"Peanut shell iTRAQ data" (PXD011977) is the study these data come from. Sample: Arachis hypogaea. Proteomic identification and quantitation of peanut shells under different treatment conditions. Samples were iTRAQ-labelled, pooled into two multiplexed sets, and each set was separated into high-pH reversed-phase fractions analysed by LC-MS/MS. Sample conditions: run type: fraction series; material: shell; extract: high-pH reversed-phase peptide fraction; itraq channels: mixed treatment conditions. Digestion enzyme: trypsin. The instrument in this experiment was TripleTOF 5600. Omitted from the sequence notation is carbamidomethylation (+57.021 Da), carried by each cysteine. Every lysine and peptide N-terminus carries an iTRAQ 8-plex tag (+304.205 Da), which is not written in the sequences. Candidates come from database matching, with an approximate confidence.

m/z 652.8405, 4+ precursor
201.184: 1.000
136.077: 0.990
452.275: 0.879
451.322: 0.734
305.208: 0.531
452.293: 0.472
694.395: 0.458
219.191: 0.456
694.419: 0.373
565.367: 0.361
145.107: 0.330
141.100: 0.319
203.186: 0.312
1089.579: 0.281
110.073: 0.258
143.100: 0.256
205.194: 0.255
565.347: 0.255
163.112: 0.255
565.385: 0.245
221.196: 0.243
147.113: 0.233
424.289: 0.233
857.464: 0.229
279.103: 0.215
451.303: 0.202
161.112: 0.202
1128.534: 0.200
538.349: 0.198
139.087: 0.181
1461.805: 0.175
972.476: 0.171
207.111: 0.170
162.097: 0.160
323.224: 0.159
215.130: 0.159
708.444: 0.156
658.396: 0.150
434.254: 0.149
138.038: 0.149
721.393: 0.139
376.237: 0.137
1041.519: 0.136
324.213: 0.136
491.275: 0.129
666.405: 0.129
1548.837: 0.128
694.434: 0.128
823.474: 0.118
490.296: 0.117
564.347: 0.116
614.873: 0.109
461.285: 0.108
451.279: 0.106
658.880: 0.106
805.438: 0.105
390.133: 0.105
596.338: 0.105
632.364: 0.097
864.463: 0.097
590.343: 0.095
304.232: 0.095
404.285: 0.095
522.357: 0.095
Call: FIEYDSSFSTDEKK
Confidence: confident
Monoisotopic mass: 2607.3836 Da
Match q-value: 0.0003
From protein: peptidylprolyl isomerase (Ahy_A04g019835, A0A445DGU8)
Taxon: Arachis hypogaea
Precursor neutral mass: 2607.333 Da
Stretches of unproven order: D5-F8, D11-K13
Fragment annotation: 136.077 is imm(Y), 424.289 is a(1), 451.322 is y(1), 452.275 is b(1), 564.347 is y(4)++, 565.367 is b(2), 614.873 is y(5)++, 658.396 is y(6)++, 666.405 is a(3), 694.419 is b(3), 857.464 is b(4), 1041.519 is b(6)-H2O, 1128.534 is b(7)-H2O